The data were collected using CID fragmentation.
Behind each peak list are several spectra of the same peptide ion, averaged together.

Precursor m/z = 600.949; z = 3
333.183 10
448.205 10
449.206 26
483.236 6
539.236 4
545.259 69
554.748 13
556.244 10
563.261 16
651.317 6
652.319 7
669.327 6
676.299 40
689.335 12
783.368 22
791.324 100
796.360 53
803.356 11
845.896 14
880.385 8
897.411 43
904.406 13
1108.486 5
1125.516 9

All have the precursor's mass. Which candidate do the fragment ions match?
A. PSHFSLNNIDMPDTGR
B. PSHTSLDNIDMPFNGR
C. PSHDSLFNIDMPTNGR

Candidate A, PSHFSLNNIDMPDTGR. b and y ions matched in the spectrum: 13 for A, 1 for B and 0 for C.

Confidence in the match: firm
Matched peaks:
y3: 333.183
y4: 448.205
y5: 545.259
y6: 676.299
y7: 791.324
y8: 904.406
b5: 556.244
b6: 669.327
b7: 783.368
b8: 897.411
b8(2+): 449.206
b10: 1125.516
b10(2+): 563.261
b6-H2O: 651.317
b8-NH3: 880.385
b10-NH3: 1108.486
b10-NH3(2+): 554.748